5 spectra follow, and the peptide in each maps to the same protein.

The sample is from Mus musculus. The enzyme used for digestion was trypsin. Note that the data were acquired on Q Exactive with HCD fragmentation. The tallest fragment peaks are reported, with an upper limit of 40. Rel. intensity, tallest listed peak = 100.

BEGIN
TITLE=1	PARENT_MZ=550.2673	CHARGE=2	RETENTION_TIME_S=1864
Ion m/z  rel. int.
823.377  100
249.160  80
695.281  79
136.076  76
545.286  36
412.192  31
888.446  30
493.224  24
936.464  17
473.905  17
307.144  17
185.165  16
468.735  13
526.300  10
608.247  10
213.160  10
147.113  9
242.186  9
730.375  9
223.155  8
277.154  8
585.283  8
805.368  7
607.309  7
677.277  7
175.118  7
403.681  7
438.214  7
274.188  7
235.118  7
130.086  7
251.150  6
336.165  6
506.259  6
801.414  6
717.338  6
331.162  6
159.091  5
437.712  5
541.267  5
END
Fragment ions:
ion	m/z
y1	147.11
y2	307.14
y3	493.22
y4	608.25
y5	695.28
y6	823.38
y6²⁺	412.19
y7	936.46
y7²⁺	468.74
b2	277.15
b5	607.31
y1-NH3	130.09
y5-H2O	677.28
y6-H2O	805.37
y6-NH3²⁺	403.68
a2	249.16
precursor-H2O²⁺	541.27
internal LK	242.19
internal KSD	331.16
imm. Y	136.08
imm. W	159.09
Top hit: YLKSDWC(cam)K
Estimated confidence: 0.99

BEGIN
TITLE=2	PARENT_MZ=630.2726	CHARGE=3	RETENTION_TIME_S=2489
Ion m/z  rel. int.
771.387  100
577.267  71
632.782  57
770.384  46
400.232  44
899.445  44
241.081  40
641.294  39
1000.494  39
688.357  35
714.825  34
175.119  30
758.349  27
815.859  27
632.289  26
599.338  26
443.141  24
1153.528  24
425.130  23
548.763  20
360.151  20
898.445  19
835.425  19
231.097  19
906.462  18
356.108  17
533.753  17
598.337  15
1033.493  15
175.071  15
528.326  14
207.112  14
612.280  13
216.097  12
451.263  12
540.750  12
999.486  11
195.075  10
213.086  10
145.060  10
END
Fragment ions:
ion	m/z
y1	175.12
y3	400.23
y4	528.33
y5	688.36
y6	835.43
y7	906.46
y8²⁺	533.75
y9	1153.53
y9²⁺	577.27
y10²⁺	641.29
y11²⁺	714.83
y12²⁺	758.35
y13²⁺	815.86
y10-H2O²⁺	632.29
y10-NH3²⁺	632.78
b2-H2O	241.08
b3-H2O	356.11
b4-H2O	443.14
a2	231.10
internal QS	216.10
Top hit: EEDSFQSC(cam)AFC(cam)KPQR
Estimated confidence: 0.99
Probable co-eluting peptide: SGNTQGDFYIR, 2+, precursor 629.30. Ions: b2 145.06, b4 360.15, y3 451.26, y4 598.34, y6 770.38, y7 898.45, y8 999.49

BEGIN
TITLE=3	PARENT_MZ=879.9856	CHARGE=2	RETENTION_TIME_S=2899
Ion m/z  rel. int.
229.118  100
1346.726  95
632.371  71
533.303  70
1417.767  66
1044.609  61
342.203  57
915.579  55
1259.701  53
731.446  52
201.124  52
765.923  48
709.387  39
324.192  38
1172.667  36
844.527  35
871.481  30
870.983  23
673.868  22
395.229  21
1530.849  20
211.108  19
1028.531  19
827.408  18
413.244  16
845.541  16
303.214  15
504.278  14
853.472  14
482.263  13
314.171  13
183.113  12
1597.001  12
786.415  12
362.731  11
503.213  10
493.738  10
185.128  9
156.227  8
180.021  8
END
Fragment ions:
ion	m/z
y2	303.21
y4	533.30
y5	632.37
y6	731.45
y7	844.53
y9	1044.61
y10	1172.67
y11	1259.70
y12	1346.73
y12²⁺	673.87
y13	1417.77
y13²⁺	709.39
y14	1530.85
y14²⁺	765.92
b2	229.12
b3	342.20
b4	413.24
b10	1028.53
b2-H2O	211.11
b3-H2O	324.19
b4-H2O	395.23
b5-H2O	482.26
a2	201.12
precursor-H2O²⁺	870.98
precursor-NH3²⁺	871.48
internal LA	185.13
internal EAL	314.17
Top hit: EVLASSQEALVVTERK
Estimated confidence: 0.99

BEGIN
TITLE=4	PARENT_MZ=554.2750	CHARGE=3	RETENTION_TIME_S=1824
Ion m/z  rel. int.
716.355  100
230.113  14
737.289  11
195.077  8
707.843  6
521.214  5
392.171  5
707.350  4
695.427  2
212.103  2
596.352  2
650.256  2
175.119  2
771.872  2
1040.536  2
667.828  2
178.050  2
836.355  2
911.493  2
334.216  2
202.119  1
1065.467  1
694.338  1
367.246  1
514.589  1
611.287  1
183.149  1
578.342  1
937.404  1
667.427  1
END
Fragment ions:
ion	m/z
y1	175.12
y3	392.17
y4	521.21
y5	650.26
y6	737.29
y7	836.36
y8	937.40
y9	1065.47
y10²⁺	611.29
y11²⁺	667.83
y12²⁺	716.36
b2	230.11
b5	596.35
y12-H2O²⁺	707.35
y12-NH3²⁺	707.84
y13-NH3²⁺	771.87
b2-H2O	212.10
b5-H2O	578.34
a2	202.12
internal PLR	367.25
Top hit: TQPLRQTVSEEGC(cam)R
Estimated confidence: 0.99

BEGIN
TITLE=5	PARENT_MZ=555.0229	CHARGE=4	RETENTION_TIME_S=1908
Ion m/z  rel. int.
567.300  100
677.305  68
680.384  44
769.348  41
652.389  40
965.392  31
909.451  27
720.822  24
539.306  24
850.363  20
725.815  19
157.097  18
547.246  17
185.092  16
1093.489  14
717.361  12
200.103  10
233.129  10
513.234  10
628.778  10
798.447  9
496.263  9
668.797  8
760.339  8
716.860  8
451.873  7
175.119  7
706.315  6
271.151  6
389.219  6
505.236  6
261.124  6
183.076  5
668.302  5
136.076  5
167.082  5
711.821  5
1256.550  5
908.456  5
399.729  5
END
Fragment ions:
ion	m/z
y1	175.12
y4	505.24
y6	706.32
y8	850.36
y9	965.39
y10	1093.49
y10²⁺	547.25
y11	1256.55
y11²⁺	628.78
y12²⁺	677.31
y12³⁺	451.87
y13²⁺	720.82
y14²⁺	769.35
y14³⁺	513.23
b2	271.15
b5	496.26
b6	567.30
b7	680.38
b8²⁺	389.22
y12-H2O²⁺	668.30
y12-NH3²⁺	668.80
y13-H2O²⁺	711.82
y14-H2O²⁺	760.34
a6	539.31
a7	652.39
internal PS-CO	157.10
internal PS-H2O	167.08
internal PS	185.09
internal AGA	200.10
internal PY-CO	233.13
internal PY	261.12
imm. Y	136.08
Top hit: NRPAGAIPSPYKDGSSNNSER
Estimated confidence: 0.99

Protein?
Gremlin-2 (Grem2, O88273).

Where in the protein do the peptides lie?
NRPAGAIPSPYKDGSSNNSER (24-44), EVLASSQEALVVTERK (51-66), YLKSDWCK (67-74), TQPLRQTVSEEGCR (75-88), EEDSFQSCAFCKPQR (113-127).

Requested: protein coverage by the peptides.
44% (74 of 168 residues).